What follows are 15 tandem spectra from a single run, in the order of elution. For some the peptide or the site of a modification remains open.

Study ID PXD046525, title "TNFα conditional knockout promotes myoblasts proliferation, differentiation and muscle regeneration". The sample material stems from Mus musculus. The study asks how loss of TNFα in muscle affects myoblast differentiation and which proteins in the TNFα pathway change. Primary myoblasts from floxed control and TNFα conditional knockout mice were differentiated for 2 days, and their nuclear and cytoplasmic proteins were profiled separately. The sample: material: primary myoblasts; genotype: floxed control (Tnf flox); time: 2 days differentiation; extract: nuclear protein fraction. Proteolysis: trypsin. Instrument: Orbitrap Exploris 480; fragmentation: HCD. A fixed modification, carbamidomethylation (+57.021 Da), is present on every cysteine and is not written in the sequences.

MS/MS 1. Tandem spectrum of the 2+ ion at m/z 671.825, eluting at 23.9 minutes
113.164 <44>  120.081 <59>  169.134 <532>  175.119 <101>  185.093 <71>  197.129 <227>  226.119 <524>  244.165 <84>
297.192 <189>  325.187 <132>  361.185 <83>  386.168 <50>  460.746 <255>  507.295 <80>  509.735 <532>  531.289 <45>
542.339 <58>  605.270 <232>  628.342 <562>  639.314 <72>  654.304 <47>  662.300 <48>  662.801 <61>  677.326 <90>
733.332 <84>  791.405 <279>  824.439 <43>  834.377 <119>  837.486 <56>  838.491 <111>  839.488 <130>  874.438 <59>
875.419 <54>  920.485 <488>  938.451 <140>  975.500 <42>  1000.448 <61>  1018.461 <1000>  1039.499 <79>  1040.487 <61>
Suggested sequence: GAPVPSTGAPPS[Phospho]PK, probability 0.80
Peak assignments: int PV-CO = 169.134; int PS = 185.093; int PV = 197.129; b_3 = 226.119; y_2 = 244.165; a_4 = 297.192; b_4 = 325.187; y_10-H3PO4++ = 460.746; y_5-H3PO4 = 507.295; y_10++ = 509.735; y_5 = 605.270; y_7 = 733.332; y_8 = 834.377; y_10-H3PO4 = 920.485; y_10-H2O = 1000.448; y_10 = 1018.461

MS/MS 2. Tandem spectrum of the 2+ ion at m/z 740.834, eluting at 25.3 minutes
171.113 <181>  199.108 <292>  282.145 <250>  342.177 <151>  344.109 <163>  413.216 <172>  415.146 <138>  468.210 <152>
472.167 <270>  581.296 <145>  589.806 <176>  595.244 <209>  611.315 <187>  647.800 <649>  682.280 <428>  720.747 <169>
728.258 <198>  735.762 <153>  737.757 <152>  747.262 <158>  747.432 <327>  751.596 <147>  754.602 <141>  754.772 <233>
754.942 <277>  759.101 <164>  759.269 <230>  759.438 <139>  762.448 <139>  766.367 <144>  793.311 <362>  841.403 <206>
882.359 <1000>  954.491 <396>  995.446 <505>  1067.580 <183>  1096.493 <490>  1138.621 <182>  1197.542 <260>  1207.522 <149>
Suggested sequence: DAPTTLAESPSS[Phospho]PK, probability 0.75 or DAPTTLAESPS[Phospho]SPK, probability 0.15
The fragments leave the site open.
From protein: Nascent polypeptide-associated complex subunit alpha, muscle-specific form (Naca, P70670)
Organism: Mus musculus
Peak assignments (best match): int PT-CO = 171.113; int PT = 199.108; b_5-H2O = 468.210; b_6-H2O = 581.296; y_5 = 595.244; y_12++ = 647.800; y_6 = 682.280; y_7-H2O = 793.311; y_8 = 882.359; y_9 = 995.446; y_10 = 1096.493; y_11 = 1197.542

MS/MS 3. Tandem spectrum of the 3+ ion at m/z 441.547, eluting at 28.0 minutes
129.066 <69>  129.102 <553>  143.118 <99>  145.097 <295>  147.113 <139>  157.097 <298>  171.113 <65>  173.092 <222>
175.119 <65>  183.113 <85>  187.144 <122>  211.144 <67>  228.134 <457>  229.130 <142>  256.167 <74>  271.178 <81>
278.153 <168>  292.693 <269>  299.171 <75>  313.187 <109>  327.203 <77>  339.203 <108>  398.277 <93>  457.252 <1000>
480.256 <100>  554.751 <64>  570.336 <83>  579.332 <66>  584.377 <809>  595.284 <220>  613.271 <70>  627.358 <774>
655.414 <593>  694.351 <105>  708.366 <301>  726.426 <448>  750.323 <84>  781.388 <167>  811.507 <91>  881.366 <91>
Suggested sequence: LTGAVMHYGN[Deamidated]MK, probability 0.85
Modifications: deamidation on N10
Monoisotopic mass: 1321.6159 Da
Bond coverage: 6 of 11
Peak assignments: y_1-H2O = 129.102; y_1 = 147.113; a_2 = 187.144; y_2 = 278.153; y_10++ = 554.751; y_5 = 613.271; y_6 = 750.323; y_7 = 881.366

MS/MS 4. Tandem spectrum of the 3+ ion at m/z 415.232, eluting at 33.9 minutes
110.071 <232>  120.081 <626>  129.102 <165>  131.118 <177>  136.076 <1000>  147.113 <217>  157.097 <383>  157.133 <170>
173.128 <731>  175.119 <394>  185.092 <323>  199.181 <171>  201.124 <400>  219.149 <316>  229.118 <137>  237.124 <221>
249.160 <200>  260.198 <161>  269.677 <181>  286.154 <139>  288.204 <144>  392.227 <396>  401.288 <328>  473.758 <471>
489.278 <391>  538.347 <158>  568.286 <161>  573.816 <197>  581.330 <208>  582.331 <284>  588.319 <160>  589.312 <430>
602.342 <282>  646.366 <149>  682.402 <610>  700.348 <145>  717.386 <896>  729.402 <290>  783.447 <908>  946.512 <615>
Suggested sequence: PSLYTGSHLLR, probability 0.99
Modifications: none
Monoisotopic mass: 1242.6721 Da
Bond coverage: 9 of 10
From protein: Protein phosphatase 1 regulatory subunit 12B (Ppp1r12b, Q8BG95)
Organism: Mus musculus
Peak assignments: imm H = 110.071; imm Y = 136.076; a_2 = 157.097; int SL-CO = 173.128; y_1 = 175.119; b_2 = 185.092; int SL = 201.124; y_4++ = 269.677; y_2 = 288.204; y_7++ = 392.227; y_3 = 401.288; y_8++ = 473.758; y_4 = 538.347; y_10++ = 573.816; y_6 = 682.402; y_7 = 783.447; y_8 = 946.512

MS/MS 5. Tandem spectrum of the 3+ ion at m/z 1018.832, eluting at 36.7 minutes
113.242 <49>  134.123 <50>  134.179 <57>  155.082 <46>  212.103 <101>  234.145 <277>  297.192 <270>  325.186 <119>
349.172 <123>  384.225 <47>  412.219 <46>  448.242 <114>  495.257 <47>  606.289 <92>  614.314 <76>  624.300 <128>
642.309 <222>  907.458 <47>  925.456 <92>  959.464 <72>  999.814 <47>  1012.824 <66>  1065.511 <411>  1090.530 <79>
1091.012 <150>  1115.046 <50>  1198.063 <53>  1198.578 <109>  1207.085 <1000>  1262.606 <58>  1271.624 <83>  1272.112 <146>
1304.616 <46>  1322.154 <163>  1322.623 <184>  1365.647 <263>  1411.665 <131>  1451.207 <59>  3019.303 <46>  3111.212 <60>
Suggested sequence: GPGLSTEPSVPDAQVSTRPSQSAGNADVN[Deamidated]SK, probability 0.90
Modifications: deamidation on N29
Monoisotopic mass: 3053.4538 Da
Bond coverage: 13 of 30
From protein: 28S rRNA (cytosine-C(5))-methyltransferase (Nop2, Q922K7)
Organism: Mus musculus
Peak assignments: b_2 = 155.082; b_3 = 212.103; y_2 = 234.145; a_4 = 297.192; b_4 = 325.186; y_3 = 349.172; a_5 = 384.225; b_5 = 412.219; y_4 = 448.242; b_6-H2O = 495.257; a_7 = 614.314; b_7-H2O = 624.300; b_7 = 642.309; b_10-H2O = 907.458; b_10 = 925.456; y_19++ = 959.464; y_30+++ = 999.814; prec-H2O+++ = 1012.824; y_21++ = 1065.511; y_22++ = 1115.046; y_24-H2O++ = 1198.063; y_24-NH3++ = 1198.578; y_24++ = 1207.085; y_25-H2O++ = 1262.606; y_25++ = 1271.624; y_27++ = 1365.647

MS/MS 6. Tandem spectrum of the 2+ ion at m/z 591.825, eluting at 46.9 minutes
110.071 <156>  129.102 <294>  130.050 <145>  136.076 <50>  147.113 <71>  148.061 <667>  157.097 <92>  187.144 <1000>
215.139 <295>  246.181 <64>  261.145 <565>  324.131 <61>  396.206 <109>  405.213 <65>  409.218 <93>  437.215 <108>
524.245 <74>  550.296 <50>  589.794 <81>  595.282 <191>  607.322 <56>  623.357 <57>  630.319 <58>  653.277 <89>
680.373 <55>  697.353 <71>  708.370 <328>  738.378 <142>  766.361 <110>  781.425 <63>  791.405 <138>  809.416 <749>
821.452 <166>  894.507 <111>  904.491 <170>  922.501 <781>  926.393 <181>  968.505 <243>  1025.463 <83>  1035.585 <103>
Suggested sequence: TLTAVHDAILE, probability 0.99
Modifications: none
Monoisotopic mass: 1181.6292 Da
Bond coverage: 7 of 10
From protein: Small ribosomal subunit protein eS7 (Rps7, P62082)
Organism: Mus musculus
Specificity: one end was not made by the enzyme
Peak assignments: imm H = 110.071; y_1-H2O = 130.050; y_1 = 148.061; a_2 = 187.144; b_2 = 215.139; y_2 = 261.145; int HDA = 324.131; b_8-H2O++ = 396.206; b_8++ = 405.213; int TAVH = 409.218; int HDAI = 437.215; b_6 = 623.357; y_6 = 697.353; b_7 = 738.378; a_8 = 781.425; b_8-H2O = 791.405; b_8 = 809.416; a_9 = 894.507; b_9-H2O = 904.491; b_9 = 922.501; y_9 = 968.505; b_10 = 1035.585

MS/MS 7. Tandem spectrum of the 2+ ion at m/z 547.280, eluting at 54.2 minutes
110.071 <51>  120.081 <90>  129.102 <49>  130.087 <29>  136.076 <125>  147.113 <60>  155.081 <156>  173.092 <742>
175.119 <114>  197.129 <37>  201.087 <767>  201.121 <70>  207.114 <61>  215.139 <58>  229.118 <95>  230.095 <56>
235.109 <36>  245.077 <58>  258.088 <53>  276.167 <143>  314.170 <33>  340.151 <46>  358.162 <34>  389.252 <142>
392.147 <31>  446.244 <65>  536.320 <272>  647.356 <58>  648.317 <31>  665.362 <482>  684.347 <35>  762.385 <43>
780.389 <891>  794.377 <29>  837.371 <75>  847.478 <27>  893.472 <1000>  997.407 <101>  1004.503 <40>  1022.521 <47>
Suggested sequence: AELN[Deamidated]EFLTR, probability 0.99
Modifications: deamidation on N4
Monoisotopic mass: 1092.5451 Da
Bond coverage: 8 of 8
From protein: Small ribosomal subunit protein uS3 (Rps3, P62908)
Organism: Mus musculus
Peak assignments: imm F = 120.081; a_2 = 173.092; y_1 = 175.119; int LT-H2O = 197.129; b_2 = 201.087; int LT = 215.139; int LN[Deamidated] = 229.118; int N[Deamidated]E = 245.077; y_2 = 276.167; b_3 = 314.170; int ELN[Deamidated]-H2O = 340.151; int ELN[Deamidated] = 358.162; y_3 = 389.252; int N[Deamidated]EF = 392.147; y_4 = 536.320; y_5-H2O = 647.356; y_5 = 665.362; y_6-H2O = 762.385; y_6 = 780.389; y_7 = 893.472; y_8-H2O = 1004.503; y_8 = 1022.521

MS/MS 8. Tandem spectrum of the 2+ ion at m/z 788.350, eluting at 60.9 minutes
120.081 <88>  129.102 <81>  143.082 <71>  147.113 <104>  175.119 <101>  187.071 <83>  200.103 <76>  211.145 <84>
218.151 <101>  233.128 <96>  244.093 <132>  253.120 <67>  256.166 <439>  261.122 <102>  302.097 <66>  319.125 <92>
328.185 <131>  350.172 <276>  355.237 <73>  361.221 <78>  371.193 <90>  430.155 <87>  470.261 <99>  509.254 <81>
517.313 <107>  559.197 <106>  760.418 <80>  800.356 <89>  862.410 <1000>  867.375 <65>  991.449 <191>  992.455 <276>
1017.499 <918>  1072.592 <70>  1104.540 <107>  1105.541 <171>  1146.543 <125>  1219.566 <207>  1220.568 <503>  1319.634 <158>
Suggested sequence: AN[Deamidated]DQEPCGWWLAK, probability 0.98
Modifications: deamidation on N2
Monoisotopic mass: 1574.6824 Da
Bond coverage: 8 of 12
From protein: RNA-binding protein FXR1 (Fxr1, Q61584)
Organism: Mus musculus
Peak assignments: y_1-H2O = 129.102; y_1 = 147.113; b_2 = 187.071; y_2 = 218.151; b_3 = 302.097; b_4 = 430.155; y_8++ = 509.254; y_4 = 517.313; b_5 = 559.197; y_6 = 760.418; int PCGWWL = 800.356; y_8 = 1017.499; y_9 = 1146.543

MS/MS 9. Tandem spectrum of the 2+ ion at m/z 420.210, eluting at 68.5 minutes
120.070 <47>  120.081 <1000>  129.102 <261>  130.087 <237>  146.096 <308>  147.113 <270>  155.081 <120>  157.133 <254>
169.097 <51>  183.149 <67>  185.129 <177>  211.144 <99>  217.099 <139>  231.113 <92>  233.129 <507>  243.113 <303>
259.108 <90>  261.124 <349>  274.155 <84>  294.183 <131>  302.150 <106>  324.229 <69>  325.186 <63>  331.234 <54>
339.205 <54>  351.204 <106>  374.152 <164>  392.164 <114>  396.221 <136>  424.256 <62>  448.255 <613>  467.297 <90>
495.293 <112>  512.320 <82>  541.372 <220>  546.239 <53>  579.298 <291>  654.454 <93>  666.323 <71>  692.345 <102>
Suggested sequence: [Delta:H(2)C(2)]-FSMPGFK, probability 0.80
Peak assignments: imm F = 120.081; y_1-H2O = 129.102; y_1-NH3 = 130.087; a_1 = 146.096; y_1 = 147.113; int PG = 155.081; a_2 = 233.129; b_2-H2O = 243.113; b_2 = 261.124; y_2 = 294.183; int PGF = 302.150; y_3 = 351.204; b_3-H2O = 374.152; b_3 = 392.164; y_4 = 448.255; b_5 = 546.239; y_5 = 579.298; y_6 = 666.323

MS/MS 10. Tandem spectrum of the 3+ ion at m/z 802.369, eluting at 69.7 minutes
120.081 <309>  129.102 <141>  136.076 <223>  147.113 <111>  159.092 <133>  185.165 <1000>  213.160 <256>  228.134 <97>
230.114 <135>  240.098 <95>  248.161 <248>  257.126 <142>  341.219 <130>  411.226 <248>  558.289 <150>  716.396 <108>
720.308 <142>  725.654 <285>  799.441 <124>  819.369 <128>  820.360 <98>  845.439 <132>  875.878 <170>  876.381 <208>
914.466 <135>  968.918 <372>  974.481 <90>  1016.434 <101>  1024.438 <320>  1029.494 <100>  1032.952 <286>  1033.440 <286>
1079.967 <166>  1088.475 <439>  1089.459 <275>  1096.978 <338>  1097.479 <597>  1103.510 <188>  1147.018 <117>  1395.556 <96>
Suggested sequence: LVQQWNLQDNDDDQLFYTK + a sodium ion in place of a proton (+21.982 Da) (site open), probability 0.90
From protein: Procollagen-lysine,2-oxoglutarate 5-dioxygenase 2 (Plod2, Q9R0B9)
Organism: Mus musculus
Peak assignments: imm F = 120.081; y_1-H2O = 129.102; imm Y = 136.076; y_1 = 147.113; imm W = 159.092; a_2 = 185.165; b_2 = 213.160; int VQ = 228.134; y_2 = 248.161; int QQ = 257.126; b_3 = 341.219; y_3 = 411.226; y_4 = 558.289; y_6 = 799.441; y_14++ = 875.878; y_14++ isotope = 876.381; y_7 = 914.466; y_15++ = 968.918; y_16-NH3++ = 1024.438; y_8 = 1029.494; y_16++ = 1032.952; y_17-NH3++ = 1088.475; y_17++ = 1096.978; y_17++ isotope = 1097.479; y_11 = 1395.556

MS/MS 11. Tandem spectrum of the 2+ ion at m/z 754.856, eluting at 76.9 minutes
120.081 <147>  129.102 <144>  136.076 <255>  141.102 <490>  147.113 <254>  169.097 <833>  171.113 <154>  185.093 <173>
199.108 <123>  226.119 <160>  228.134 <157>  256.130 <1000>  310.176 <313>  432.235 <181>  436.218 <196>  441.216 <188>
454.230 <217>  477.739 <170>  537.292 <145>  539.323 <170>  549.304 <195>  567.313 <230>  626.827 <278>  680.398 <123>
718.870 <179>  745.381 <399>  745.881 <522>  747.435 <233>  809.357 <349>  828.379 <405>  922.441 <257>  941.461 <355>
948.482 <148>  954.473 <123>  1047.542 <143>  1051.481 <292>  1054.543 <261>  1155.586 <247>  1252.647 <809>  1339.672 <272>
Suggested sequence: LN[Deamidated]TQEIFDDWAR, probability 0.55 or LNTQ[Deamidated]EIFDDWAR, probability 0.10
The fragments leave the site open.
Peak assignments (best match): imm F = 120.081; y_3 = 432.235; y_6 = 809.357; y_7 = 922.441; y_8 = 1051.481

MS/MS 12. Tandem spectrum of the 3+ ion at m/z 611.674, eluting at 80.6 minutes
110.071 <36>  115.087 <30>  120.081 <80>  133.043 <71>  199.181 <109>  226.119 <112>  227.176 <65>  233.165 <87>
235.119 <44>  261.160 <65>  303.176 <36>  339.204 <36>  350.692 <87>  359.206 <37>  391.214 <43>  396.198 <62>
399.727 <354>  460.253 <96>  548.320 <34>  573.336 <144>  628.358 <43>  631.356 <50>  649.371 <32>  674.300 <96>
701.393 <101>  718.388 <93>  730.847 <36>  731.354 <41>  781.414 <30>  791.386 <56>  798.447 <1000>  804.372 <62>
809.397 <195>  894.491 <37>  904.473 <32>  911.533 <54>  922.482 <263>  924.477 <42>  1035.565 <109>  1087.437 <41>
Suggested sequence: HPSILTCLLPQLTSPR, probability 0.99
Modifications: only the fixed ones
Monoisotopic mass: 1831.9978 Da
Bond coverage: 10 of 15
From protein: Cullin-associated NEDD8-dissociated protein 1 (Cand1, Q6ZQ38)
Organism: Mus musculus
Specificity: one end was not made by the enzyme
Peak assignments: imm H = 110.071; imm C(cam) = 133.043; int IL-CO = 199.181; int PQ = 226.119; int IL = 227.176; b_2 = 235.119; int LPQ = 339.204; y_3 = 359.206; y_7-NH3++ = 391.214; b_7-H2O++ = 396.198; y_7++ = 399.727; y_4 = 460.253; b_5 = 548.320; y_5 = 573.336; b_6-H2O = 631.356; b_6 = 649.371; y_6 = 701.393; b_7-H2O = 791.386; y_7 = 798.447; b_7 = 809.397; a_8 = 894.491; b_8-H2O = 904.473; y_8 = 911.533; b_8 = 922.482; b_9 = 1035.565

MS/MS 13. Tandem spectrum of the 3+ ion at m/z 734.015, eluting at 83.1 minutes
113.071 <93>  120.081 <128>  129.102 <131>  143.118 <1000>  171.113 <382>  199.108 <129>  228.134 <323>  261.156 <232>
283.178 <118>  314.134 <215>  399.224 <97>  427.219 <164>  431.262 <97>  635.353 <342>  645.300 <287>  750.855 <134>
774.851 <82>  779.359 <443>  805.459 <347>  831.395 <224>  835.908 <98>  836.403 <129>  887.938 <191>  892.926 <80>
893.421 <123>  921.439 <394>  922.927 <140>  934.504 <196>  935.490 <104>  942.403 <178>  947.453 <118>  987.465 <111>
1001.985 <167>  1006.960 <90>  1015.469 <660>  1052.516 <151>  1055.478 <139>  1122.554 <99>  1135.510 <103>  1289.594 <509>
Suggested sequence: unknown

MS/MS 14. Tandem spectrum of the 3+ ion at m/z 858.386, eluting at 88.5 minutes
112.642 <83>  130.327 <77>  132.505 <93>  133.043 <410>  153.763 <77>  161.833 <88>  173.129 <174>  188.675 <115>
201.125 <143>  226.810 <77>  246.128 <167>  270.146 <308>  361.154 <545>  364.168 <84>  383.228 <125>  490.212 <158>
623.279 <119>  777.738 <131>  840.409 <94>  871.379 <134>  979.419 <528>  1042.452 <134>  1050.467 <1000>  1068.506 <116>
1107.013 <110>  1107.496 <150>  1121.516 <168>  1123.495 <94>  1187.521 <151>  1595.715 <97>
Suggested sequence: SLCIPFNPLCELQPGAMCVCGK plus a sodium ion in place of a proton (+21.982 Da), site not determined, probability 0.40
Peak assignments: imm C(cam) = 133.043; a_2 = 173.129; b_2 = 201.125; b_3 = 361.154; y_3 = 364.168; y_9++ = 490.212; y_5 = 623.279; y_15++ = 871.379; y_9 = 979.419; y_18++ = 1050.467; y_19++ = 1107.013; y_10 = 1107.496

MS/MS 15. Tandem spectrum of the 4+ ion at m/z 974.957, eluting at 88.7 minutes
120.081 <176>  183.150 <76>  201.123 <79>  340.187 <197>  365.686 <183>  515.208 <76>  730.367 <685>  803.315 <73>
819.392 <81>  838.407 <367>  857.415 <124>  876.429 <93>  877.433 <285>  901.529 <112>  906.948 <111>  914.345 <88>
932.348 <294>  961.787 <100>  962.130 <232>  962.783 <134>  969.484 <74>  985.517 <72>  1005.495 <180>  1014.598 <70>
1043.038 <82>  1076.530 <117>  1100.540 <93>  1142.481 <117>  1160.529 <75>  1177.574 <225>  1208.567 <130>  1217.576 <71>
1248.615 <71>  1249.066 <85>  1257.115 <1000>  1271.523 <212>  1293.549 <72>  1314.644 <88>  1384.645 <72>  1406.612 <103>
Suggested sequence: VTEDENDEPIEIPSEDDGTVLLSTVTAQFPGACGLR + a sodium ion in place of a proton (+21.982 Da) (site open), probability 0.40
Peak assignments: imm F = 120.081; b_2 = 201.123; int EPI = 340.187; y_7++ = 365.686; y_7 = 730.367; b_7 = 803.315; y_8 = 877.433; b_8-H2O = 914.345; b_8 = 932.348; y_9 = 1005.495; y_20++ = 1043.038; y_10 = 1076.530; y_21++ = 1100.540; b_10 = 1142.481; y_11 = 1177.574; y_23++ = 1208.567; y_24++ = 1257.115; b_11 = 1271.523